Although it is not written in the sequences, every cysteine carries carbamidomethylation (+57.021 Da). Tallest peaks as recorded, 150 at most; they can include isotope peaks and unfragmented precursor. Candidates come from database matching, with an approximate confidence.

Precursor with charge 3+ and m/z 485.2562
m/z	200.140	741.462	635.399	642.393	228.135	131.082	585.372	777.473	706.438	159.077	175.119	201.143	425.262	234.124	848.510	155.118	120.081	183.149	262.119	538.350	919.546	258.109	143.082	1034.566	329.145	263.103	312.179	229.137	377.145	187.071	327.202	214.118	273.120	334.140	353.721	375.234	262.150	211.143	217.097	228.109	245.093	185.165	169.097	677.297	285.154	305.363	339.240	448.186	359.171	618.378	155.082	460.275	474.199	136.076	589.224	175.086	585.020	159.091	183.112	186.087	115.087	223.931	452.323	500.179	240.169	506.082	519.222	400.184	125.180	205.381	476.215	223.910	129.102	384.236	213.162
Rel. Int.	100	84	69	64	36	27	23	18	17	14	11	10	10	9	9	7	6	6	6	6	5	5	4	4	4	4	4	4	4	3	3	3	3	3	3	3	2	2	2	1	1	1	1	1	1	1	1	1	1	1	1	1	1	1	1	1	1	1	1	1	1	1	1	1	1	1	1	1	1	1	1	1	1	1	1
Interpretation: SANFDAAAAPLLHR
Probability correct: 99%
Modifications: none | Precursor mass error: -0.4 ppm | Explained intensity: 37% | Precursor neutral mass: 1452.747 Da
Interpreted peaks: {"175.119": "y(1)", "312.179": "y(2)", "425.262": "y(3)", "538.350": "y(4)", "635.399": "y(5)", "706.438": "y(6)", "353.721": "y(6)++", "777.473": "y(7)", "848.510": "y(8)", "919.546": "y(9)", "460.275": "y(9)++", "1034.566": "y(10)", "159.077": "b(2)", "273.120": "b(3)", "677.297": "b(7)", "618.378": "y(5)-NH3", "589.224": "b(6)-NH3", "131.082": "a(2)", "214.118": "internal AAA", "258.109": "internal DAA", "285.154": "internal AAAA", "329.145": "internal DAAA", "334.140": "internal FDA", "377.145": "internal NFD", "448.186": "internal ANFD", "120.081": "Imm-F"}

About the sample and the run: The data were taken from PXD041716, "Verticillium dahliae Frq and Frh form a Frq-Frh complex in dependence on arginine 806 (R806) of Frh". The sample was sourced from Verticillium dahliae JR2. The study tests whether the clock proteins Frq and Frh of the plant pathogenic fungus Verticillium dahliae form a complex, and whether this depends on arginine 806 of Frh. GFP pull-downs from strains expressing Frh-GFP or Frh(R806H)-GFP were compared with a wild-type control carrying free GFP, in three biological replicates. Conditions of this sample: strain: JR2; material: mycelium; medium: simulated xylem medium; time: 2 days; extract: GFP pull-down eluate. Digestion enzyme: trypsin. For these measurements the instrument was Q Exactive HF. Charge deconvolution was applied to those fragments whose charge was readable.